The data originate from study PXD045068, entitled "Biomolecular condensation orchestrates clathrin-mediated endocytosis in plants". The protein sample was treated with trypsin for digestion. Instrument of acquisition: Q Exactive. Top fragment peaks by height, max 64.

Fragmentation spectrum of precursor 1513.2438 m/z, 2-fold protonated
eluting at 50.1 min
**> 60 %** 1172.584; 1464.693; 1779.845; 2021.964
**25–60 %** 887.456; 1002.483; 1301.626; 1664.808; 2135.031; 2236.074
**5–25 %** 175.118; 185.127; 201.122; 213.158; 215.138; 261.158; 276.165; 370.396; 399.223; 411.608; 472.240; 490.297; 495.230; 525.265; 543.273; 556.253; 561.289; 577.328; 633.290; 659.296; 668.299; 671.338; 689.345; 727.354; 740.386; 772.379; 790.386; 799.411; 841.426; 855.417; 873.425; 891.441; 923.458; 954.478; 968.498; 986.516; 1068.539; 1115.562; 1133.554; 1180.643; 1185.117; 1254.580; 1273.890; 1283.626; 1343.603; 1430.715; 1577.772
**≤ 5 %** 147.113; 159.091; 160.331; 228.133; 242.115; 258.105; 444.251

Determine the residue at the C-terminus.
Residue: arginine (R).

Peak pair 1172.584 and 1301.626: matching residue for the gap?
The step is 129.042; glutamate (E) has residue mass 129.043 and matches it.

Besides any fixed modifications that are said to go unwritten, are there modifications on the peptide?
None to report.

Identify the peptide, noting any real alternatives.
TLSSTAQTTIEIDSLYEGIDFYSTITR
Conf.: confident
Other candidates: none close

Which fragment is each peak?
175.118  y1
276.165  y2
490.297  y4
577.328  y5
740.386  y6
887.456  y7
1002.483  y8
1115.562  y9
1172.584  y10
1301.626  y11
1464.693  y12
1577.772  y13
1664.808  y14
1779.845  y15
2021.964  y17
2135.031  y18
2236.074  y19
215.138  b2
561.289  b6
689.345  b7
790.386  b8
891.441  b9
1133.554  b11
1283.626  y11-H2O
472.240  b5-H2O
543.273  b6-H2O
671.338  b7-H2O
772.379  b8-H2O
873.425  b9-H2O
986.516  b10-H2O
1430.715  b14-H2O
201.122  LS internal

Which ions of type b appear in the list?
b2, b6, b7, b8, b9 and b11.

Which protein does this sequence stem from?
Heat shock 70 kDa protein 1 (HSP70-1, P22953), residues 279 to 305; the same sequence is also encoded elsewhere (other genes: 1).

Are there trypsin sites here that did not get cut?
Missed sites: 0.

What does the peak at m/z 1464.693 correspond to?
Assignment for m/z 1464.693: y12, i.e. the last 12 residues (YEGIDFYSTITR), charge 1+.